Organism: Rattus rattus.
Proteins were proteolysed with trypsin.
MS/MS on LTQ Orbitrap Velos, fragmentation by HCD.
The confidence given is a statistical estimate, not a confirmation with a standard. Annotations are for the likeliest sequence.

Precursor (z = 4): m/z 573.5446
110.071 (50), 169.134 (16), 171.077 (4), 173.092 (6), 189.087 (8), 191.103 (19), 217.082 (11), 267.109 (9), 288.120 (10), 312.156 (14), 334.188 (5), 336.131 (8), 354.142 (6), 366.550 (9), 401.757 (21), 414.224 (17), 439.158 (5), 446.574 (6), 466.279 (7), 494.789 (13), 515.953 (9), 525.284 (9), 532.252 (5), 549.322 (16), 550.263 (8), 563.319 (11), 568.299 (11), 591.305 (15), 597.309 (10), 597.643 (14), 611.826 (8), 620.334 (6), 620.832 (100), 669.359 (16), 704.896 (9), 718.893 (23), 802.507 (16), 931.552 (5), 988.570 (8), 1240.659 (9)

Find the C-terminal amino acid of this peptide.
Alanine [A].

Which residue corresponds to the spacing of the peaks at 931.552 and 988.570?
Gap 57.018: glycine (G), residue mass 57.021.

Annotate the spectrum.
- H immonium, 110.07
- y2-18, 173.09
- internal ES-28, 189.09
- y2, 191.10
- internal ES, 217.08
- internal HE, 267.11
- y3-18, 288.12
- internal DPV, 312.16
- internal PVH, 334.19
- internal HES-18, 336.13
- internal HES, 354.14
- b4(2+), 401.76
- b8(3+), 414.22
- internal DEGH, 439.16
- b9(3+), 446.57
- b5(2+), 466.28
- b6(2+), 494.79
- b11(3+), 525.28
- internal PVHES, 550.26
- b7(2+), 563.32
- b12(3+), 568.30
- b13(3+), 597.31
- b13(3+) iso1, 597.64
- b8-18(2+), 611.83
- b8(2+), 620.83
- b9(2+), 669.36
- b10(2+), 718.89
- b4, 802.51
- b5, 931.55
- b6, 988.57
- b8, 1240.66

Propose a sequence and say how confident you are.
[iTRAQ8plex]-RLLDEGHDPVHESPVDTA
Confidence: confident, 99%

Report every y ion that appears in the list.
y2.